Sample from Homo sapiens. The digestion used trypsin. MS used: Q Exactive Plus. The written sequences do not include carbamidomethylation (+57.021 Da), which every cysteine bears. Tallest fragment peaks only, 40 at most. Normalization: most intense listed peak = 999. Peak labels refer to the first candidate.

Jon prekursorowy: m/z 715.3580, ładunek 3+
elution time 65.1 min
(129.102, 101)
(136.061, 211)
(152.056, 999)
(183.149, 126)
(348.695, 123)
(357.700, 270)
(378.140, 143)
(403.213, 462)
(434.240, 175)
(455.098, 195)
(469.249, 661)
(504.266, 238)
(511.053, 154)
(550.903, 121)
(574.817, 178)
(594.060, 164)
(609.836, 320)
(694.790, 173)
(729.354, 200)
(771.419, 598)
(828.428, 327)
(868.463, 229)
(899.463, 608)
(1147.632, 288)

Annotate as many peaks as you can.
y3+	403.213
y4+	504.266
y6++	357.700
y7+	771.419
y8+	868.463
b6+	729.354
b7+	828.428
b8+	899.463
y6-H2O++	348.695
y9-H3PO4++	469.249
y11-H3PO4+	1147.632
y12-H3PO4++	609.836
internal PIS(ph)	378.140

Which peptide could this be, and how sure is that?
KDEWGLVAPIS(ph)PGPLTPMR, 99%